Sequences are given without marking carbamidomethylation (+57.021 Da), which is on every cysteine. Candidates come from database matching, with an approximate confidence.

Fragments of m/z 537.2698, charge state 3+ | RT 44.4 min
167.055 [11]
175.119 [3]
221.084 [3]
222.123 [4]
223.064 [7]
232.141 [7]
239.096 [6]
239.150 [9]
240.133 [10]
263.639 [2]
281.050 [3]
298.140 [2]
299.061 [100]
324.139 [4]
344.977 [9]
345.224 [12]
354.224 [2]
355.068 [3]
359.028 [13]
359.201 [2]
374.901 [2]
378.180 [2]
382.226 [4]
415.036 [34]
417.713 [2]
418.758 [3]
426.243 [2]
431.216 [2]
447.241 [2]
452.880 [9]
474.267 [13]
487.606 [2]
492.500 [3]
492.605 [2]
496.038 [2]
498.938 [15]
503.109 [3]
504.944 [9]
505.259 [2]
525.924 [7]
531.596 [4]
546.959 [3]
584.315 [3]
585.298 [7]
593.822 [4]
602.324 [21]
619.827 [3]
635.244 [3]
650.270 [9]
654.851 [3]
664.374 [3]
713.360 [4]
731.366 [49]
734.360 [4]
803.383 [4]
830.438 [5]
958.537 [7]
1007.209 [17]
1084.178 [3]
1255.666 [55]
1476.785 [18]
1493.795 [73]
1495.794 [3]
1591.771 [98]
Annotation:
175.119 y1
232.141 y2
239.150 b2-H2O
240.133 b2-NH3
345.224 y3
431.216 b7-H2O++
474.267 y4
531.596 precursor-NH3+++
584.315 y5-H2O
585.298 y5-NH3
593.822 y10++
602.324 y5
635.244 b5-NH3
713.360 y6-H2O
731.366 y6
830.438 y7
958.537 y8
1255.666 y11-H3PO4
Assignment: QKS[Phospho]LDKVEQELGR
Confidence: 99%
Calculated monoisotopic mass: 1608.7873 Da
Precursor error: +0.2 ppm
Explained intensity: 30%
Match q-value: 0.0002
Observed mass: 1608.788 Da
Stretches of unproven order: Q1-S3, L4-D5

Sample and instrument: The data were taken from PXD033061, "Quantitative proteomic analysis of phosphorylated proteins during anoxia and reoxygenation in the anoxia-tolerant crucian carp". Source organism: Carassius carassius. Experimental condition: material: brain; extract: phosphopeptides (TiO2 enrichment). Digestion: trypsin. Run on Q Exactive.